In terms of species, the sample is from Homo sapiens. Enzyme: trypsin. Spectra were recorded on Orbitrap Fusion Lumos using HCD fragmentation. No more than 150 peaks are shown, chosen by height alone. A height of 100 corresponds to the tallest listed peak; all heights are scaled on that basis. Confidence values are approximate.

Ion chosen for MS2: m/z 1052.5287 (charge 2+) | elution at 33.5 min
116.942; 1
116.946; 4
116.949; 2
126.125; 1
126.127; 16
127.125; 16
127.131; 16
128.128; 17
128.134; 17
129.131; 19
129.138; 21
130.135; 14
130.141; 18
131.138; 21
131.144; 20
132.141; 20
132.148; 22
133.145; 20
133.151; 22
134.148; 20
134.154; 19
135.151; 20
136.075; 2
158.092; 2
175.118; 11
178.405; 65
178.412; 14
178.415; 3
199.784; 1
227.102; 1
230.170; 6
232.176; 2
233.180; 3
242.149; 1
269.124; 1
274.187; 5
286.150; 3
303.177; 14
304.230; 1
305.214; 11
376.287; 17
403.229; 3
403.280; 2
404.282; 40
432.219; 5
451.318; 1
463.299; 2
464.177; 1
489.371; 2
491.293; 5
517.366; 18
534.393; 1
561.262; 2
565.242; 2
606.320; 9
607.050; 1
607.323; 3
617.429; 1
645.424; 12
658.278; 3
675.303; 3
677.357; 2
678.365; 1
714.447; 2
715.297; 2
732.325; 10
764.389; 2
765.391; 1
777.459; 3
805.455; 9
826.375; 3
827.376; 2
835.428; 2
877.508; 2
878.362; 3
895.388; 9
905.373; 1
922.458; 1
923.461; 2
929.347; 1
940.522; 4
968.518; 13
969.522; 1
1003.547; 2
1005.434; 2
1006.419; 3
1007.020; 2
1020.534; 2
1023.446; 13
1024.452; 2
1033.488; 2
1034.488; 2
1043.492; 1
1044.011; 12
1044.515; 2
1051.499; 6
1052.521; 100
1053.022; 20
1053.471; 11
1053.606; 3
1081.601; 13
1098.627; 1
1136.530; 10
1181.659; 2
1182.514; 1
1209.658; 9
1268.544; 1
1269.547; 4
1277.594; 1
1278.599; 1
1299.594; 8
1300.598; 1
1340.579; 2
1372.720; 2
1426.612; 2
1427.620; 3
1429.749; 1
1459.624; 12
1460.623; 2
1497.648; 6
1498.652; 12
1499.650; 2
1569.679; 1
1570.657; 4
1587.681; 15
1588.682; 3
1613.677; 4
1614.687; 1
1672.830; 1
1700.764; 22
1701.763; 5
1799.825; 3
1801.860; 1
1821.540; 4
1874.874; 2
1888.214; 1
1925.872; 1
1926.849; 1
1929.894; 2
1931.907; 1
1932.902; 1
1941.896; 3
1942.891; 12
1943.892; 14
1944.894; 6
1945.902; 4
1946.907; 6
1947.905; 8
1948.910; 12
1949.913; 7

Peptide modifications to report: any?
Yes. Reportable: a TMTpro tag on the N-terminus and carbamidomethylation on C4.

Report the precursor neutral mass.
Evaluating 2 × (m/z − 1.00728) gives 2103.043 Da.

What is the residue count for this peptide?
The peptide is 14 residues long.

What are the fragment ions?
precursor++ (1052.521), b1 (404.282), reporter ion (133.151), reporter ion (132.148), y13 (1700.764), reporter ion (131.138), reporter ion (129.138), reporter ion (134.148), precursor++ M+1 (1053.022), reporter ion (133.145), reporter ion (132.141), reporter ion (131.144), reporter ion (135.151), reporter ion (134.154), reporter ion (129.131), reporter ion (130.141), b2 (517.366), a1 (376.287), reporter ion (128.134), reporter ion (128.128), reporter ion (126.127), reporter ion (127.131), reporter ion (127.125), y12 (1587.681), reporter ion (130.135), y2 (303.177), y8 (1023.446), b5 (968.518), b6 (1081.601), precursor-NH3++ (1044.011), b3 (645.424), y11 (1459.624), y1 (175.118), cleaved tag (305.214), y9 (1136.530), y6 (732.325), y7 (895.388), b7 (1209.658), b4 (805.455), y10 (1299.594), y3 (432.219), y13 M+1 (1701.763), y12-NH3 (1570.657), a5 (940.522), y8-NH3 (1006.419), y12 M+1 (1588.682), y7-NH3 (878.362), y5-NH3 (658.278), y5 (675.303), y2-NH3 (286.150), a4 (777.459), a6 (1053.606), b8 (1372.720), imm. Y (136.075), a2 (489.371), precursor-NH3++ M+1 (1044.515), y11 M+1 (1460.623), y1-NH3 (158.092), y4 (561.262), internal-IQC[+57.0215]Y (565.242), a7 (1181.659), y8 M+1 (1024.452), y8-H2O (1005.434), y6-NH3 (715.297), y10 M+1 (1300.598), b11 (1672.830), y12-H2O (1569.679), b9 (1429.749), b12 (1801.860), internal-IQ (242.149), b5 M+1 (969.522), a3 (617.429), reporter ion (126.125), internal-YGNE (464.177)

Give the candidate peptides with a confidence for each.
[+304.2071]-VIQC[+57.0215]YIQYGNEEQR 99%
Probably co-isolated: [+304.2071]-WDASASEPEYMEEVR/2 at m/z 1051.99, with y2 (274.187), y3 (403.229), b2 (606.320), b3 (677.357), b4 (764.389), y6 (826.375), b5 (835.428), b6 (922.458), b7 (1051.499), y10 (1268.544), b9 (1277.594), y12 (1426.612), y13 (1497.648)